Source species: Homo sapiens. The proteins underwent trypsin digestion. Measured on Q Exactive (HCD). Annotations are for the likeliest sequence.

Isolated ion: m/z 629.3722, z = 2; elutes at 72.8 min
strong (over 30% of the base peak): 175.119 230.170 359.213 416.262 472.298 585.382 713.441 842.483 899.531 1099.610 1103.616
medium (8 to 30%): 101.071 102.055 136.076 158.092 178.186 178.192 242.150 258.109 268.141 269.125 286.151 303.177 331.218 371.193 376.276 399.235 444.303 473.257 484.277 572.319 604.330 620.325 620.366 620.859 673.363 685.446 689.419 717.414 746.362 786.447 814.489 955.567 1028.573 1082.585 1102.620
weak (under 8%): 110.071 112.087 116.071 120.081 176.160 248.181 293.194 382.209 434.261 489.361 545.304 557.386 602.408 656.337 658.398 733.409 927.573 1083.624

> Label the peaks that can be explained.
  175.119 y(1)
  303.177 y(2)
  416.262 y(3)
  545.304 y(4)
  673.363 y(5)
  786.447 y(6)
  899.531 y(7)
  359.213 b(1)
  472.298 b(2)
  585.382 b(3)
  713.441 b(4)
  842.483 b(5)
  955.567 b(6)
  1083.624 b(7)
  158.092 y(1)-17
  286.151 y(2)-17
  399.235 y(3)-17
  656.337 y(5)-17
  331.218 a(1)
  444.303 a(2)
  557.386 a(3)
  685.446 a(4)
  814.489 a(5)
  927.573 a(6)
  620.366 precursor-18^2
  620.859 precursor-17^2
  242.150 LQ internal
  258.109 QE internal
  371.193 LQE internal
  484.277 ILQE internal
  101.071 immonium Q
  102.055 immonium E
  112.087 immonium R-17
  230.170 tag ion

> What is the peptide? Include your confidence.
(+229.16)-EILQEIQR
Confidence: fairly confident, 85%
Not ruled out: (+229.16)-ELIQEIQR, doubtful, 15%
The I/L forms fit the peaks equally well.

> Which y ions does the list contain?
y1, y2, y3, y4, y5, y6 and y7.

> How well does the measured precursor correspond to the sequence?
By calculation the m/z is 629.3718, which means an error of +0.6 ppm.

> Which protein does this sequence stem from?
Dystrobrevin alpha (DTNA, Q9Y4J8), residues 485 to 492 (not unique: other genes encoding it, 2).